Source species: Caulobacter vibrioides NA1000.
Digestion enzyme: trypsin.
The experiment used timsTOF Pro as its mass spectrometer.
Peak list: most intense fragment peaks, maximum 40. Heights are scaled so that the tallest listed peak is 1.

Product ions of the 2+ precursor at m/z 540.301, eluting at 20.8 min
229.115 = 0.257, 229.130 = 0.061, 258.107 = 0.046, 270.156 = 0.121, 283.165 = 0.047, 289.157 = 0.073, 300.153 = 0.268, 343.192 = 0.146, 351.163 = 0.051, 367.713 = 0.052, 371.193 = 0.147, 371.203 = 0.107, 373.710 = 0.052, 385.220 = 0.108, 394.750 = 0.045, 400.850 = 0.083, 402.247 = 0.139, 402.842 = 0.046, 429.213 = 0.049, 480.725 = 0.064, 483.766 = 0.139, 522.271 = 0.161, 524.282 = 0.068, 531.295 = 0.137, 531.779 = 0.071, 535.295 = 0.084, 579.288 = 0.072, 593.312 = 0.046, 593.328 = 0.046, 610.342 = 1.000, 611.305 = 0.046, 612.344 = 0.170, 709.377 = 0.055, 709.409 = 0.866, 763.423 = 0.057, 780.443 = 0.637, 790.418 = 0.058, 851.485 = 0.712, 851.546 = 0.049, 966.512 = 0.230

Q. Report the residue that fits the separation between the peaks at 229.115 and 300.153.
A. Here the gap is 71.038, a match for alanine (A) with its residue mass of 71.037.

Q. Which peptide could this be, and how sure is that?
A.
1) LDAAVAHINR	confident

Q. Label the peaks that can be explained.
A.
229.12  b_2
258.11  int DAA
289.16  y_2
300.15  b_3
371.19  b_4
385.22  y_3-NH3
402.25  y_3
483.77  y_9++
522.27  y_4-NH3
531.30  parent-H2O++
531.78  parent-NH3++
593.31  y_5-NH3
610.34  y_5
709.41  y_6
763.42  y_7-NH3
780.44  y_7
851.49  y_8
966.51  y_9

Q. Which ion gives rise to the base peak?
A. The ion observed at m/z 610.342 is y_5. It represents the last 5 residues (AHINR), charge 1+.

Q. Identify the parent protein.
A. FecR family protein (CCNA_00595, A0A0H3C798), residues 266 to 275.

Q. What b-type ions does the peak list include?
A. b2, b3 and b4.